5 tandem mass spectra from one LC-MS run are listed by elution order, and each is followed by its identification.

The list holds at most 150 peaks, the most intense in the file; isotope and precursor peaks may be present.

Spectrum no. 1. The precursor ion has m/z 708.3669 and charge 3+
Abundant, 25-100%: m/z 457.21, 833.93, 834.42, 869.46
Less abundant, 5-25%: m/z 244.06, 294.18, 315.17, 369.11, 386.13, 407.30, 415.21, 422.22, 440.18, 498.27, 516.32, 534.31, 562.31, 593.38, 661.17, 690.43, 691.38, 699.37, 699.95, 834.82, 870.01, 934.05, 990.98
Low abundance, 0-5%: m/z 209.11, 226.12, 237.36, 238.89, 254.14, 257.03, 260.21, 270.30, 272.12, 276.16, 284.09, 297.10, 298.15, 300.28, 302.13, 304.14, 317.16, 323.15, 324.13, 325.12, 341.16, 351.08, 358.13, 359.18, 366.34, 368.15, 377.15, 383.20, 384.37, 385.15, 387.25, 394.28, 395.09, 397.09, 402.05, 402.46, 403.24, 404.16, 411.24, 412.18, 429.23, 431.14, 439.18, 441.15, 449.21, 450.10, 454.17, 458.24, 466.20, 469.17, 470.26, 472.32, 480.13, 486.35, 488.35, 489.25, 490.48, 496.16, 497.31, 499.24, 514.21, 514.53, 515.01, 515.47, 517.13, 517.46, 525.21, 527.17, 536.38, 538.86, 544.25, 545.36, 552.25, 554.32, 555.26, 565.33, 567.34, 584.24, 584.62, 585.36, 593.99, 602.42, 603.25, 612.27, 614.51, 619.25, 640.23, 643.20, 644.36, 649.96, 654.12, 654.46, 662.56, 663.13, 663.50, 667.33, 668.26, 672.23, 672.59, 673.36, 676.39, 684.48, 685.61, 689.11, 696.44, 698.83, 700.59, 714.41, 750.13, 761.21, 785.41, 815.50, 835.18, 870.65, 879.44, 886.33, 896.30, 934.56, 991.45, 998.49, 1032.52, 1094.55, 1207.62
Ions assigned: 603.25 is y5, 415.21 is y7++, 614.51 is y11++, 649.96 is y12++, 833.93 is y16++, 869.46 is y17++, 934.05 is y18++, 990.98 is y19++, 661.17 is y19+++, 257.03 is b3, 386.13 is b4, 457.21 is b5, 497.31 is b11++, 585.36 is y5-H2O, 368.15 is b4-H2O, 369.11 is b4-NH3, 439.18 is b5-H2O, 440.18 is b5-NH3 or b10-H2O++, 387.25 is b4 isotope
Plausible peptides:
1. AANEAPAAEAPSQSKPLLTEK, probability 99%
Matched intensity: 36%
Bond coverage: 9 of 20
Precursor neutral mass: 2122.079 Da
Order not fixed by the main ion series: P6-E9, S12-S14, K15-P16, L17-K21

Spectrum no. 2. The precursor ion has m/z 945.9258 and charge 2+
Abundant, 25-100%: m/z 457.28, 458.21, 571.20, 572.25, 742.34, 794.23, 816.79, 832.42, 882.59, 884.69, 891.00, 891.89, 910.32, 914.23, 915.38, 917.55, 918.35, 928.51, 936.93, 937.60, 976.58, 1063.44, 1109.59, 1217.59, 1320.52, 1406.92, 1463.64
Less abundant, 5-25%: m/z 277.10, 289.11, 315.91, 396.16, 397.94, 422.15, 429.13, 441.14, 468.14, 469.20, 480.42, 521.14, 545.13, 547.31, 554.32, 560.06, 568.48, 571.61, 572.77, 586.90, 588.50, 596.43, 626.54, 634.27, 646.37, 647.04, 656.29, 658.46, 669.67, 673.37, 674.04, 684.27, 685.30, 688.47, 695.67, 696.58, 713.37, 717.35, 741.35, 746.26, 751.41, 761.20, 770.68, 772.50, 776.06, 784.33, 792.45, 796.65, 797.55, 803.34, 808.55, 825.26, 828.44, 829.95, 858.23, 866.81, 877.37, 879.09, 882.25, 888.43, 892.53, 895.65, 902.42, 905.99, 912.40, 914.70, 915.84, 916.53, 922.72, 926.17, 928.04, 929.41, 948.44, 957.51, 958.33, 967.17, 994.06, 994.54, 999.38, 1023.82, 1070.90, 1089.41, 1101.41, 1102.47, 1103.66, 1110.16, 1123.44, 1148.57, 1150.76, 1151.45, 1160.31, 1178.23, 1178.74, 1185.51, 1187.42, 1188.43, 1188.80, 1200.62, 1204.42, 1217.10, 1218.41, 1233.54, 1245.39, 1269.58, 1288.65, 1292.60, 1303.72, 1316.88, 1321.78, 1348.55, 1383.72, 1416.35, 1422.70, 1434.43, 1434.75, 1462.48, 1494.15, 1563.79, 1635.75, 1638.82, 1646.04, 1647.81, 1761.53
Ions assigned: 457.28 is y4, 571.20 is y5, 684.27 is y6, 741.35 is y7, 828.44 is y8, 915.38 is y9, 1217.59 is y13, 1348.55 is y14, 910.32 is y21++, 429.13 is b6, 1063.44 is b14, 1320.52 is b17, 468.14 is b7-H2O, 656.29 is b9-H2O, 713.37 is b10-H2O, 958.33 is b13-H2O, 936.93 is precursor-H2O++, 1218.41 is y13 isotope
Plausible peptides:
1. AAAGASGGMGGGMSSGINPNAR, probability 90%
Matched intensity: 17%
Bond coverage: 10 of 21
Precursor neutral mass: 1889.837 Da
Order not fixed by the main ion series: A2-S6, G10-M13, P19-R22

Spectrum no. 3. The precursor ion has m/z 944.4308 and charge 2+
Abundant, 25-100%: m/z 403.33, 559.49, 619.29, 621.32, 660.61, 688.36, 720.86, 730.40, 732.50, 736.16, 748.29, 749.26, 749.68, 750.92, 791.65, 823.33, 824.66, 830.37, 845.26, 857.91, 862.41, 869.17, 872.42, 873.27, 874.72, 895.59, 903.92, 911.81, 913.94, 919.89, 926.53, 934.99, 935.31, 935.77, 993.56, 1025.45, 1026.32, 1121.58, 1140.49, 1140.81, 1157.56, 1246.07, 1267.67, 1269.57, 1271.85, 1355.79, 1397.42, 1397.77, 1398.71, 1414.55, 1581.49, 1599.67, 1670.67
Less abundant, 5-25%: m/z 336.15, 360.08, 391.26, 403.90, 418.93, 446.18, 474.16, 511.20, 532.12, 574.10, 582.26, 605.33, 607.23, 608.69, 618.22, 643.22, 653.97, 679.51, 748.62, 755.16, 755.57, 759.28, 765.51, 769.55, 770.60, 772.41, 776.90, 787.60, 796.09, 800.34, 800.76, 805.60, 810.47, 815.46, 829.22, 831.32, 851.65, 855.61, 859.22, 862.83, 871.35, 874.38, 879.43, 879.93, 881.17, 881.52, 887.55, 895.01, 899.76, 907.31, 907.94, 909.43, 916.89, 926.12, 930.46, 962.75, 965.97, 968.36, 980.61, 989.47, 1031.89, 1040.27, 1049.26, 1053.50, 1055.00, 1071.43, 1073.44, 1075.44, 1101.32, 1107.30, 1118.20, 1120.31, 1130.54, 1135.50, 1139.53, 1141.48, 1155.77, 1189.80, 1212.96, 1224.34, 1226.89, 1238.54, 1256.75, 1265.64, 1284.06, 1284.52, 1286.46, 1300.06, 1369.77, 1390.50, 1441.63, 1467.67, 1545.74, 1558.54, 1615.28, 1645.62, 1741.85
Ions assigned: 360.08 is y4, 474.16 is y5, 621.32 is y6, 749.26 is y7, 862.41 is y8, 993.56 is y9, 1140.81 is y10, 1269.57 is y11, 1397.77 is y12, 1645.62 is y14, 823.33 is y14++, 619.29 is b5, 748.29 is b6, 895.59 is b7, 1026.32 is b8, 1139.53 is b9, 1267.67 is b10, 1414.55 is b11, 1599.67 is b13, 1670.67 is b14, 1741.85 is b15, 730.40 is b6-H2O, 1121.58 is b9-H2O, 935.77 is precursor-H2O++, 1398.71 is y12 isotope
Plausible peptides:
1. LETFQEM[+15.9949]MLQM[+15.9949]NAAAK, probability 85%
2. LETFQEMM[+15.9949]LQM[+15.9949]NAAAK, probability 10%
Too few site-determining ions to place the modification firmly.
Matched intensity: 26%
Bond coverage: 13 of 15
Precursor neutral mass: 1886.847 Da
Order not fixed by the main ion series: L1-E2, T3-F4

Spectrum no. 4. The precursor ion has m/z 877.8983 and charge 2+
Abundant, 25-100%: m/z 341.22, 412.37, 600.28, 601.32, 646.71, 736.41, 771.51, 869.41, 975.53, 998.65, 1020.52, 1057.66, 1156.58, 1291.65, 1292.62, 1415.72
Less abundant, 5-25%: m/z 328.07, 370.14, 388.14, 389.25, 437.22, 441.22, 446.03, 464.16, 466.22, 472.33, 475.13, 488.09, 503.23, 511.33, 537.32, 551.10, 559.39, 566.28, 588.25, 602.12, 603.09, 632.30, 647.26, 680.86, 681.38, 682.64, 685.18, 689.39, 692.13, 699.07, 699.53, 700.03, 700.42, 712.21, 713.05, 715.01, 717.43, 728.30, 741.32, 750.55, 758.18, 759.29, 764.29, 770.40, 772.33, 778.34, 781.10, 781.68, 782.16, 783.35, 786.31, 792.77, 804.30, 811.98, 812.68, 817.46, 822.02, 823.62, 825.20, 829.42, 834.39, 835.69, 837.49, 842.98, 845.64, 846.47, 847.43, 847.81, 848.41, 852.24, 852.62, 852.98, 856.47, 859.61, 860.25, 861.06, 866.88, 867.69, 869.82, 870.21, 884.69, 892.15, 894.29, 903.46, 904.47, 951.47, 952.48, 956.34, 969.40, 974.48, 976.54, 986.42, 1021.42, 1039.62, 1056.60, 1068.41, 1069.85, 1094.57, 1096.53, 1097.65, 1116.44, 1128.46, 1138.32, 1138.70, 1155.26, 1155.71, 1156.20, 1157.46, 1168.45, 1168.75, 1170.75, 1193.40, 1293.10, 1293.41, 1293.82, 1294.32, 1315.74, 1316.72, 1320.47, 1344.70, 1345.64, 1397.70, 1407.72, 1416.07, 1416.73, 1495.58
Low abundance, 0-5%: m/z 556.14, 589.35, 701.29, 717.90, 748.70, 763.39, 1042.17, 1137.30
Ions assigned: 503.23 is y4, 600.28 is y5, 699.53 is y6, 846.47 is y7, 903.46 is y8, 974.48 is y9, 1291.65 is y12, 646.71 is y12++, 464.16 is b5, 852.24 is b9, 681.38 is y6-H2O, 829.42 is y7-NH3, 763.39 is b8-H2O, 834.39 is b9-H2O, 601.32 is y5 isotope, 847.43 is y7 isotope
Plausible peptides:
1. MGSGMPGYAGFVPAQER, probability 90%
Matched intensity: 19%
Bond coverage: 7 of 16
Precursor neutral mass: 1753.782 Da
Order not fixed by the main ion series: M1-M5, P6-Y8, A14-R17

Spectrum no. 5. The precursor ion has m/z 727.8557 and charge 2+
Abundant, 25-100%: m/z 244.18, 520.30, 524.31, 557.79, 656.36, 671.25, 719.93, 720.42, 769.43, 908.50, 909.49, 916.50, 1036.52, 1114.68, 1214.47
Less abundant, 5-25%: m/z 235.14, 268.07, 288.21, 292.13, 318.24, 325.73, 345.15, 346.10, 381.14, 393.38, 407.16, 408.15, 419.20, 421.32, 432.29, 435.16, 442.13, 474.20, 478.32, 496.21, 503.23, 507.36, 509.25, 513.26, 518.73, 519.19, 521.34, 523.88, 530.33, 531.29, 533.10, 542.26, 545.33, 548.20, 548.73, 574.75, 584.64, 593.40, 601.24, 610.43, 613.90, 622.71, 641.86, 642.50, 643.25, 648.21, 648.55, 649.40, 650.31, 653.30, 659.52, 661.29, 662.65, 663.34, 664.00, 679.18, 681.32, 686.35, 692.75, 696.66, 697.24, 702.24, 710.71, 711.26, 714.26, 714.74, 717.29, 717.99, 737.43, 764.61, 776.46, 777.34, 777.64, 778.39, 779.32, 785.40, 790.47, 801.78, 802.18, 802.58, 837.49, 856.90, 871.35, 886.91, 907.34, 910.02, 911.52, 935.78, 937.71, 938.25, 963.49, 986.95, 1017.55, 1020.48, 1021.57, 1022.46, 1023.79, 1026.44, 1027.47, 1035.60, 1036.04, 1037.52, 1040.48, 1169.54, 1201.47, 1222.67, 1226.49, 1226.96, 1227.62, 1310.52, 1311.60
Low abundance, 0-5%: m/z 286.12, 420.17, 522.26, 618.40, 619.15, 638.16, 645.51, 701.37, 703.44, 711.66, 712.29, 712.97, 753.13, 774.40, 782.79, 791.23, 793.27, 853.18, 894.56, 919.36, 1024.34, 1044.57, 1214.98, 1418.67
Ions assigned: 419.20 is y3, 520.30 is y4, 776.46 is y6, 1020.48 is y8, 435.16 is b4, 548.20 is b5, 1036.52 is b9, 530.33 is b5-H2O, 661.29 is b6-H2O, 407.16 is a4, 288.21 is y2 or b3, 420.17 is y3 isotope, 1037.52 is b9 isotope
Plausible peptides:
1. TEGFLMQQTMLR, probability 90%
Matched intensity: 11%
Bond coverage: 5 of 11
Precursor neutral mass: 1453.697 Da
Order not fixed by the main ion series: T1-F4, M10-R12

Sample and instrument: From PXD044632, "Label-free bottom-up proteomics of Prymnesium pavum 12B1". The sample comes from Prymnesium parvum. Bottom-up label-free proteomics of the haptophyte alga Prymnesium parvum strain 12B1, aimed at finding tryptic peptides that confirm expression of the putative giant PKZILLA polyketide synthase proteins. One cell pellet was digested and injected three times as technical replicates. Experimental condition: strain: 12B1; material: lyophilized cell pellet; extract: tryptic peptides (urea/SDS lysate). The digesting enzyme was trypsin. The measurements used Orbitrap Fusion as the mass spectrometer and CID for fragmentation. Expect fragment mass errors of up to 0.5 m/z.